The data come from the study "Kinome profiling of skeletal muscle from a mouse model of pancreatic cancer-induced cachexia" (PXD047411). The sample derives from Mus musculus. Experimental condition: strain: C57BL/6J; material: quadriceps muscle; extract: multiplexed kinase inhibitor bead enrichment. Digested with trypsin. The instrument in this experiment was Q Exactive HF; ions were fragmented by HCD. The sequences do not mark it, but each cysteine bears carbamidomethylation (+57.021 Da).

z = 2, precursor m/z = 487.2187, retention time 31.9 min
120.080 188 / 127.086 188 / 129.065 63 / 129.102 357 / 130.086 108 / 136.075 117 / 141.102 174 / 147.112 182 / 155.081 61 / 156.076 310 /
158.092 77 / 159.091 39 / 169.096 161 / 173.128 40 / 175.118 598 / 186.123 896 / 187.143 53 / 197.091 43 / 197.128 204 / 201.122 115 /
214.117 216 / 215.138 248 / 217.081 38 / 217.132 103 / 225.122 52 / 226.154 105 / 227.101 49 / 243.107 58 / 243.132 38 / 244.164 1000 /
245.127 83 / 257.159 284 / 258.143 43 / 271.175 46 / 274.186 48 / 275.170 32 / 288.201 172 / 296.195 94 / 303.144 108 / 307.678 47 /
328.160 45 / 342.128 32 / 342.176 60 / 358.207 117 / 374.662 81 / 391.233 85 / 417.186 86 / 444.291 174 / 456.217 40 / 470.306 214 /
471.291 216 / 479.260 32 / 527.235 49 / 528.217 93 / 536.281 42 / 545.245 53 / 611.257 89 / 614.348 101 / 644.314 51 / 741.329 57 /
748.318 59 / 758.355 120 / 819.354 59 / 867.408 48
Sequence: GPAHFECR
ID confidence: weak, 60%
Alternatives: anything else - weak, 40%
Measured neutral mass: 972.423 Da
Ions assigned:
120.080 188 = F immonium / 127.086 188 = a2 / 129.065 63 = ? / 129.102 357 = ? / 130.086 108 = ? / 136.075 117 = ? / 141.102 174 = ? / 147.112 182 = ? / 155.081 61 = b2 / 156.076 310 = ? /
158.092 77 = y1-NH3 / 159.091 39 = ? / 169.096 161 = ? / 173.128 40 = ? / 175.118 598 = y1 / 186.123 896 = ? / 187.143 53 = ? / 197.091 43 = ? / 197.128 204 = ? / 201.122 115 = ? /
214.117 216 = ? / 215.138 248 = ? / 217.081 38 = ? / 217.132 103 = ? / 225.122 52 = ? / 226.154 105 = ? / 227.101 49 = ? / 243.107 58 = ? / 243.132 38 = ? / 244.164 1000 = ? /
245.127 83 = ? / 257.159 284 = ? / 258.143 43 = ? / 271.175 46 = ? / 274.186 48 = ? / 275.170 32 = ? / 288.201 172 = ? / 296.195 94 = ? / 303.144 108 = ? / 307.678 47 = ? /
328.160 45 = ? / 342.128 32 = ? / 342.176 60 = ? / 358.207 117 = ? / 374.662 81 = y5^2 / 391.233 85 = ? / 417.186 86 = ? / 444.291 174 = ? / 456.217 40 = ? / 470.306 214 = ? /
471.291 216 = ? / 479.260 32 = ? / 527.235 49 = ? / 528.217 93 = ? / 536.281 42 = ? / 545.245 53 = ? / 611.257 89 = y4 / 614.348 101 = ? / 644.314 51 = ? / 741.329 57 = ? /
748.318 59 = y5 / 758.355 120 = ? / 819.354 59 = y6 / 867.408 48 = ?